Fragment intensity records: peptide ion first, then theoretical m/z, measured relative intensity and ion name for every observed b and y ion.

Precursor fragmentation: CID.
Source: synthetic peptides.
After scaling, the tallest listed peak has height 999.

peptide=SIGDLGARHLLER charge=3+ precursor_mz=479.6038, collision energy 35
175.119 8 y(1)
201.123 67 b(2)
258.145 5 b(3)
265.668 2 y(4)²⁺
304.162 3 y(2)
334.198 4 y(5)²⁺
373.172 24 b(4)
385.711 10 b(8)²⁺
417.246 20 y(3)
447.767 13 y(7)²⁺
454.241 10 b(9)²⁺
476.278 1 y(8)²⁺
486.256 3 b(5)
510.783 26 b(10)²⁺
530.330 12 y(4)
532.820 146 y(9)²⁺
543.277 1 b(6)
567.325 5 b(11)²⁺
590.333 36 y(10)²⁺
614.314 1 b(7)
618.844 999 y(11)²⁺
631.846 15 b(12)²⁺
667.389 9 y(5)
675.386 8 y(12)²⁺
770.416 2 b(8)
907.474 1 b(9)
1064.632 1 y(9)

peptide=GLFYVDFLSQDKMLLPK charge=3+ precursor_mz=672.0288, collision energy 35
244.166 10 y(2)
301.191 2 y(5)²⁺
318.181 67 b(3)
357.250 9 y(3)
365.238 6 y(6)²⁺
422.752 7 y(7)²⁺
470.334 7 y(4)
481.245 36 b(4)
486.781 38 y(8)²⁺
530.297 106 y(9)²⁺
580.313 56 b(5)
586.839 37 y(10)²⁺
601.374 21 y(5)
660.373 51 y(11)²⁺
695.340 9 b(6)
707.356 7 b(12)²⁺
717.887 230 y(12)²⁺
729.469 7 y(6)
767.421 443 y(13)²⁺
772.876 11 b(13)²⁺
842.408 14 b(7)
844.496 11 y(7)
848.953 693 y(14)²⁺
885.960 7 b(15)²⁺
922.487 999 y(15)²⁺
934.487 3 b(16)²⁺
955.492 27 b(8)
972.555 3 y(8)
979.029 3 y(16)²⁺
1042.524 13 b(9)
1059.587 3 y(9)
1170.583 3 b(10)
1172.671 4 y(10)
1285.610 1 b(11)
1413.705 1 b(12)

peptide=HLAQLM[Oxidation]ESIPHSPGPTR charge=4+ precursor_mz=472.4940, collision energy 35
175.119 30 y(1)
187.113 18 y(3)²⁺
225.627 16 b(4)²⁺
251.133 25 y(7)³⁺
251.150 25 b(2)
264.150 30 y(5)²⁺
276.167 13 y(2)
282.169 111 b(5)²⁺
283.484 17 y(8)³⁺
307.666 27 y(6)²⁺
321.179 6 y(9)³⁺
322.187 21 b(3)
350.189 4 y(10)³⁺
355.686 604 b(6)²⁺
373.219 35 y(3)
376.196 44 y(7)²⁺
393.204 34 y(11)³⁺
420.208 142 b(7)²⁺
424.722 384 y(8)²⁺
425.217 215 b(11)³⁺
430.241 144 y(4)
442.215 359 y(12)³⁺
450.246 294 b(4)
454.227 334 b(12)³⁺
463.724 781 b(8)²⁺
479.910 120 y(13)³⁺
481.264 70 y(9)²⁺
486.578 12 b(13)³⁺
505.586 46 b(14)³⁺
520.266 79 b(9)²⁺
522.596 15 y(14)³⁺
524.780 398 y(10)²⁺
527.294 80 y(5)
546.275 43 y(15)³⁺
563.330 395 b(5)
568.792 34 b(10)²⁺
571.619 67 b(16)³⁺
589.302 999 y(11)²⁺
614.326 76 y(6)
637.322 20 b(11)²⁺
662.819 389 y(12)²⁺
680.838 29 b(12)²⁺
710.365 53 b(6)
719.361 29 y(13)²⁺
729.364 5 b(13)²⁺
751.385 5 y(7)
783.391 1 y(14)²⁺
806.401 4 b(15)²⁺
839.408 8 b(7)
848.437 20 y(8)
875.451 1 y(16)²⁺
926.440 12 b(8)
961.521 1 y(9)
1048.553 1 y(10)
1136.577 1 b(10)

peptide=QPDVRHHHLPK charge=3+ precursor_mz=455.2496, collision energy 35
147.113 22 y(1)
179.128 3 y(3)²⁺
226.119 137 b(2)
244.166 231 y(2)
247.658 36 y(4)²⁺
316.187 105 y(5)²⁺
341.146 15 b(3)
357.250 43 y(3)
367.191 3 b(6)²⁺
384.717 59 y(6)²⁺
435.720 85 b(7)²⁺
440.214 228 b(4)
462.767 31 y(7)²⁺
494.309 56 y(4)
504.250 14 b(8)²⁺
512.302 999 y(8)²⁺
560.792 24 b(9)²⁺
569.815 59 y(9)²⁺
596.315 28 b(5)
618.341 47 y(10)²⁺
631.367 22 y(5)
733.374 3 b(6)
768.426 14 y(6)
870.433 2 b(7)
1007.492 2 b(8)

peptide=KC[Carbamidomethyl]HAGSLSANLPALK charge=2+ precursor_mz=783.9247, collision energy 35
260.197 69 y(2)
289.133 56 b(2)
331.234 75 y(3)
407.245 50 y(8)²⁺
421.203 31 b(8)²⁺
426.192 84 b(3)
428.287 617 y(4)
456.721 40 b(9)²⁺
497.229 202 b(4)
507.303 53 y(10)²⁺
513.743 169 b(10)²⁺
541.371 258 y(5)
554.250 79 b(5)
570.285 301 b(11)²⁺
571.332 87 y(12)²⁺
618.811 200 b(12)²⁺
639.862 541 y(13)²⁺
641.282 212 b(6)
654.330 389 b(13)²⁺
655.414 276 y(6)
710.872 524 b(14)²⁺
719.877 999 y(14)²⁺
726.451 245 y(7)
754.366 342 b(7)
813.483 344 y(8)
841.398 86 b(8)
912.436 84 b(9)
926.567 218 y(9)
1013.599 148 y(10)
1026.479 280 b(10)
1070.620 576 y(11)
1139.563 709 b(11)
1141.658 443 y(12)
1236.615 61 b(12)
1278.716 297 y(13)
1307.652 70 b(13)
1420.737 101 b(14)
1438.747 79 y(14)

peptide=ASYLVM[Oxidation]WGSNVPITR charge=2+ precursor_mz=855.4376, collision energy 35
276.167 24 y(2)
322.140 10 b(3)
389.251 10 y(3)
422.238 1 y(8)²⁺
435.224 30 b(4)
486.303 999 y(4)
515.277 2 y(9)²⁺
534.292 36 b(5)
585.372 149 y(5)
588.795 8 y(10)²⁺
638.329 15 y(11)²⁺
681.328 60 b(6)
694.871 28 y(12)²⁺
699.415 61 y(6)
776.403 56 y(13)²⁺
786.447 110 y(7)
819.919 19 y(14)²⁺
843.468 178 y(8)
867.407 43 b(7)
924.428 48 b(8)
1011.460 33 b(9)
1029.548 222 y(9)
1125.503 83 b(10)
1176.583 202 y(10)
1224.572 778 b(11)
1275.651 70 y(11)
1321.625 9 b(12)
1388.735 8 y(12)
1434.709 43 b(13)
1535.756 43 b(14)
1551.799 1 y(13)

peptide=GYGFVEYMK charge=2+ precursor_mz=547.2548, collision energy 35
221.092 176 b(2)
278.114 131 b(3)
278.153 131 y(2)
335.167 3 y(5)²⁺
425.182 173 b(4)
437.212 33 y(7)²⁺
441.217 95 y(3)
524.250 211 b(5)
570.259 215 y(4)
653.293 69 b(6)
669.328 549 y(5)
816.356 219 b(7)
816.396 219 y(6)
873.417 999 y(7)
947.397 121 b(8)
1036.481 1 y(8)